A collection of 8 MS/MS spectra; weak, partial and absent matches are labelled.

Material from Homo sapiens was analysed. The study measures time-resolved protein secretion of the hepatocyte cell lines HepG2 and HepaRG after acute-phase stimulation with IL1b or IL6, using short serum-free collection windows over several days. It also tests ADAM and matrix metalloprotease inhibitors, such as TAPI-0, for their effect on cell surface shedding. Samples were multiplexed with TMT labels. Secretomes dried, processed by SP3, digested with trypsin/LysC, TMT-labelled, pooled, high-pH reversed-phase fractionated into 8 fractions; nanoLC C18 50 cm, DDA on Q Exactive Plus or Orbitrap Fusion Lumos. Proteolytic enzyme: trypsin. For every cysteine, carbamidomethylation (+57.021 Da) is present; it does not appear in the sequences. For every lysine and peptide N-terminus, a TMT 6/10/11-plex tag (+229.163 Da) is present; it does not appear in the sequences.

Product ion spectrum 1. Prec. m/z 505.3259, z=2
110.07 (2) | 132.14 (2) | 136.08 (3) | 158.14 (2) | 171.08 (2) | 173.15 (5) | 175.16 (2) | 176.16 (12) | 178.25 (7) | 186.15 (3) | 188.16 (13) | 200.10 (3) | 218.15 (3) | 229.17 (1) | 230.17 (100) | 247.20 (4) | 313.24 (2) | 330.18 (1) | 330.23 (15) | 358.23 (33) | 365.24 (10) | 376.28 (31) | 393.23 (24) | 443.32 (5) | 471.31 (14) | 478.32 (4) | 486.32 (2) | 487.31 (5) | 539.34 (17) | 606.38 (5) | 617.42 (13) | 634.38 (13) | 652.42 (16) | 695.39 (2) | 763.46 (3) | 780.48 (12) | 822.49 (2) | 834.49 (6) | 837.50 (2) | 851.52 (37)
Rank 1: none found
Neutral mass: 1008.637 Da

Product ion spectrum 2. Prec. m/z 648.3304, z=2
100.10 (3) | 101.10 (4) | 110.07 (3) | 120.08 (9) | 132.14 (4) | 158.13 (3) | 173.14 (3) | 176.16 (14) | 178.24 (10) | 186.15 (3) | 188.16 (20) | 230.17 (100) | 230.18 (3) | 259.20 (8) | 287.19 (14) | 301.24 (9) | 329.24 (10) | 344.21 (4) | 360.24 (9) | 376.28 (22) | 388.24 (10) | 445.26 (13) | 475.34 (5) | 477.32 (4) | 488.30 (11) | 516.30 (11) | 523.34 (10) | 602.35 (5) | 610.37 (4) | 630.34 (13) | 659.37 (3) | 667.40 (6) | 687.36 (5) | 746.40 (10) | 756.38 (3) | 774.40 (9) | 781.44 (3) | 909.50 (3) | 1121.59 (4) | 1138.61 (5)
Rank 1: unknown
Neutral mass: 1294.646 Da

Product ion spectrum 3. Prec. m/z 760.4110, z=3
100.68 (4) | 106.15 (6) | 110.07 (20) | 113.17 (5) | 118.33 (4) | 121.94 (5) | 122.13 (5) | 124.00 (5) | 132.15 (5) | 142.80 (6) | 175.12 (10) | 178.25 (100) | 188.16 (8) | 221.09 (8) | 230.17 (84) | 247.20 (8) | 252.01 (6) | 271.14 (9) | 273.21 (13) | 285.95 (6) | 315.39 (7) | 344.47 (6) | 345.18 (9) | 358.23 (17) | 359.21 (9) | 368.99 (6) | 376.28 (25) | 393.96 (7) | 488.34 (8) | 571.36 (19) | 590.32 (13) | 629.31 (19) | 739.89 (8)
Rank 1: none found
Neutral mass: 2278.211 Da

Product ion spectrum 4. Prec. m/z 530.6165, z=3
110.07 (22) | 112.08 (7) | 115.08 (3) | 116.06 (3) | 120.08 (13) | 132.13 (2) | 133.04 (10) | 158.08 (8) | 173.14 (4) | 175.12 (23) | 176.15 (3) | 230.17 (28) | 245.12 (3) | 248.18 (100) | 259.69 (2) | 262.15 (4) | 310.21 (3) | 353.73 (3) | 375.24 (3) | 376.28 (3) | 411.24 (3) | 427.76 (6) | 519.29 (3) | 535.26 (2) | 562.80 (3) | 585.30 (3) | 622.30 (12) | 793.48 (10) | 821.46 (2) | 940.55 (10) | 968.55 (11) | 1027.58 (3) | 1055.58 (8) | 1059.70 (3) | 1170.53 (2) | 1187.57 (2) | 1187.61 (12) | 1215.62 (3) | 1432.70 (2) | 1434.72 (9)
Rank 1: none found
Neutral mass: 1588.828 Da

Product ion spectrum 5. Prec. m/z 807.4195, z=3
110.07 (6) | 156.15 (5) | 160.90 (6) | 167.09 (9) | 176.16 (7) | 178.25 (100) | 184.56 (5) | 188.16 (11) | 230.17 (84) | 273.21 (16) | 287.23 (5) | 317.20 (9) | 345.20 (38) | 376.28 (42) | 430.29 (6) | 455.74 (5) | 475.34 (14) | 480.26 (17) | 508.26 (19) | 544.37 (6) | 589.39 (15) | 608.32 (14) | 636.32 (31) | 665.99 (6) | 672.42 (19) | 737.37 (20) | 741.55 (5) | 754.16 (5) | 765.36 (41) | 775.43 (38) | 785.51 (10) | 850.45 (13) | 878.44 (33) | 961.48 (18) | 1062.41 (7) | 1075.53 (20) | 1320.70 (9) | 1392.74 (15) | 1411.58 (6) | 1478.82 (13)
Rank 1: unidentified
Neutral mass: 2419.237 Da

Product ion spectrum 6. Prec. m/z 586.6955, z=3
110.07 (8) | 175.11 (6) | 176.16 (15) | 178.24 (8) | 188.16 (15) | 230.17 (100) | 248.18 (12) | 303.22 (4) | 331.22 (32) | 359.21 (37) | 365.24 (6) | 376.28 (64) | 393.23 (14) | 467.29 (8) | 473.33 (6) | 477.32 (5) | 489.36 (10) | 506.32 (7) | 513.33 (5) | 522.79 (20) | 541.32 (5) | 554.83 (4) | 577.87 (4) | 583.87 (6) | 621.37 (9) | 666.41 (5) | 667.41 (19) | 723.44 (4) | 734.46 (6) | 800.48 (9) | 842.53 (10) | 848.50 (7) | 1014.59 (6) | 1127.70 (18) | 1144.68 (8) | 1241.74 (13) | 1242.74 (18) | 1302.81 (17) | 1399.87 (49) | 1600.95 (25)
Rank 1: EPPKNGISTK (very likely)
Mods: only the fixed ones | Molecular formula: C70[13C]12H139N16[15N]3O22 | Monoisotopic mass: 1757.0656 Da | Precursor error: -0.5 ppm | Bond coverage: 7 of 9 | Protein: Complement C3 (C3, P01024) | Location: 780-789 | Neutral mass: 1757.065 Da
Explained peaks: 230.17 = intact tag, 331.22 = a(1), 359.21 = b(1), 376.28 = y(1), 467.29 = y(9)+++, 477.32 = y(2), 541.32 = b(6)++, 666.41 = internal PPKN, 723.44 = internal PPKNG, 734.46 = y(5), 848.50 = y(6), 1302.81 = y(8), 1399.87 = y(9)

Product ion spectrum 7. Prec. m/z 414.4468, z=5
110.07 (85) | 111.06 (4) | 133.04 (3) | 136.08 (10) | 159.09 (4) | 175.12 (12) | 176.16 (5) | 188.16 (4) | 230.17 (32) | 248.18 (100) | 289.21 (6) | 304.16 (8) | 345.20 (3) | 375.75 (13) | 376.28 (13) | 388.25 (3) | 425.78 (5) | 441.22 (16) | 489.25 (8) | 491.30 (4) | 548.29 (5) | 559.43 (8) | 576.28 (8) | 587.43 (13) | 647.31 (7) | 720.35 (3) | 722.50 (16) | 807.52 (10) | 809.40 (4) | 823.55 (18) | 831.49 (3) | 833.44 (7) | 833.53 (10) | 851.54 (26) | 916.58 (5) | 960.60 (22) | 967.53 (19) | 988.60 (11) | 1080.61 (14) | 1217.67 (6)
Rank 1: unknown
Neutral mass: 2067.198 Da

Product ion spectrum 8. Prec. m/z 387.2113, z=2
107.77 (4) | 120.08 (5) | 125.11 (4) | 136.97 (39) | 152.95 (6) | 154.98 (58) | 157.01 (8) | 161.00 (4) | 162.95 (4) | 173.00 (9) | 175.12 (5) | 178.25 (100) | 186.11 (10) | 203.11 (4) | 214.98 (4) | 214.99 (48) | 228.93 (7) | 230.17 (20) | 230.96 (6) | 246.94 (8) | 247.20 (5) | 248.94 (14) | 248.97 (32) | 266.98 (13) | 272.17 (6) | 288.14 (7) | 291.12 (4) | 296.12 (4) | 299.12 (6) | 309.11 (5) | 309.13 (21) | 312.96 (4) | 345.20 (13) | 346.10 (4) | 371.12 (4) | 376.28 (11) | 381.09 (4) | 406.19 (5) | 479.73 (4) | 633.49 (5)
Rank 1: no peptide assigned
Neutral mass: 772.408 Da